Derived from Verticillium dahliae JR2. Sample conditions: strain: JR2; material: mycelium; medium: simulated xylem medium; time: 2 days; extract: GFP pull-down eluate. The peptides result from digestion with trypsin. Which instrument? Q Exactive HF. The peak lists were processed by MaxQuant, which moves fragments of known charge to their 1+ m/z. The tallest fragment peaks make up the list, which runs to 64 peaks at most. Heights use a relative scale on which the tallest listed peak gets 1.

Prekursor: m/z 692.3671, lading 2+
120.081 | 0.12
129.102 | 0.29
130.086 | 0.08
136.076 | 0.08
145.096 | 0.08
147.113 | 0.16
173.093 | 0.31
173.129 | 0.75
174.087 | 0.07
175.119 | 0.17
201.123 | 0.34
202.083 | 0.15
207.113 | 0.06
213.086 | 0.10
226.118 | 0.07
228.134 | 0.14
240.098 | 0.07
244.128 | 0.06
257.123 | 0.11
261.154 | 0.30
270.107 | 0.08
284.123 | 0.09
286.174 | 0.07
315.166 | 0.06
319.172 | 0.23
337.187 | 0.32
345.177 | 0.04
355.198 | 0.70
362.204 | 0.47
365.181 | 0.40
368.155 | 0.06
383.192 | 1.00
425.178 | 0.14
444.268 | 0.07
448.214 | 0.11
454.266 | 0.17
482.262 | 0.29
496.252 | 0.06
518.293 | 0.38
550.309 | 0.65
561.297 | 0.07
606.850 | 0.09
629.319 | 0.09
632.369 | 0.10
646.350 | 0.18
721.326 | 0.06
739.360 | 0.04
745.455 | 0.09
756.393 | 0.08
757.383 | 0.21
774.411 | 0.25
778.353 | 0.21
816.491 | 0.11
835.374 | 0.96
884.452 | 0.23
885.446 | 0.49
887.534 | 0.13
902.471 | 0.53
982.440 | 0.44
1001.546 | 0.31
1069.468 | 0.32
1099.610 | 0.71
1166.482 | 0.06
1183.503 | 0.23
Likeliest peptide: (pyro)-QASLVQQQGVTNK, confident, 99%
Formula: C58H98N18O21
Error: +3.1 ppm
Share of listed intensity explained: 46%
Observed mass: 1382.720 Da
Annotation:
* 147.113 = y1
* 261.154 = y2
* 362.204 = y3
* 518.293 = y5
* 646.350 = y6
* 774.411 = y7
* 902.471 = y8
* 1001.546 = y9
* 270.107 = b3
* 383.192 = b4
* 482.262 = b5
* 129.102 = y1-H2O
* 130.086 = y1-NH3
* 244.128 = y2-NH3
* 345.177 = y3-NH3
* 629.319 = y6-NH3
* 315.166 = y6-NH3++
* 756.393 = y7-H2O
* 757.383 = y7-NH3
* 884.452 = y8-H2O
* 885.446 = y8-NH3
* 365.181 = b4-H2O
* 355.198 = a4
* 454.266 = a5